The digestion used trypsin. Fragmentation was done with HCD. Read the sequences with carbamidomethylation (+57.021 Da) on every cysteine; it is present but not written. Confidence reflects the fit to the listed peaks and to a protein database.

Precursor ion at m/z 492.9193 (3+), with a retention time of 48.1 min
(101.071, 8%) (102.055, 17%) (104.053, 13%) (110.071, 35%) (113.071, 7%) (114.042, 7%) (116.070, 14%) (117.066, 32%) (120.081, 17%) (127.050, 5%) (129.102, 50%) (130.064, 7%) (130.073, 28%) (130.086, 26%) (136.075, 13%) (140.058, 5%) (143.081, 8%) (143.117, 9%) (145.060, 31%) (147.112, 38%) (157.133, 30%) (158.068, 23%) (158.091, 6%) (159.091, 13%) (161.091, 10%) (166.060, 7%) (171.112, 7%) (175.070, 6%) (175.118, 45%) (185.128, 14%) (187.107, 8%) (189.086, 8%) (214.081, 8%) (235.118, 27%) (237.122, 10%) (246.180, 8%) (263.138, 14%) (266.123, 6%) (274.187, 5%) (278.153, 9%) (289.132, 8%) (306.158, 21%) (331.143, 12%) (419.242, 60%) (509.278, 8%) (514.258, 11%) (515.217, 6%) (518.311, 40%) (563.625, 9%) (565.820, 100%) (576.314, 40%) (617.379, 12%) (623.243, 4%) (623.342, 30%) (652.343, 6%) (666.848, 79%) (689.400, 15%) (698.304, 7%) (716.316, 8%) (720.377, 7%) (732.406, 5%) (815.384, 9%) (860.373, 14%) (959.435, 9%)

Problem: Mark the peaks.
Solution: [(175.118, "y1 +R"), (306.158, "y2 +M"), (419.242, "y3 +L"), (518.311, "y4 +V"), (617.379, "y5 +V"), (732.406, "y6 +D"), (509.278, "y8^2 +RE"), (565.820, "y9^2 +L"), (666.848, "y11^2 +SD"), (145.060, "b2 +GS"), (860.373, "b8"), (959.435, "b9 +V"), (158.091, "y1-NH3"), (289.132, "y2-NH3"), (127.050, "b2-H2O"), (214.081, "b3-H2O"), (117.066, "a2"), (175.070, "internal SS"), (514.258, "internal DLRE"), (102.055, "imm(E)"), (104.053, "imm(M)")]

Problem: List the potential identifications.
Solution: GSSDLREDVVLMR
Assignment confidence: confident, 99%

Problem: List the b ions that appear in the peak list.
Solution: b2, b8 and b9.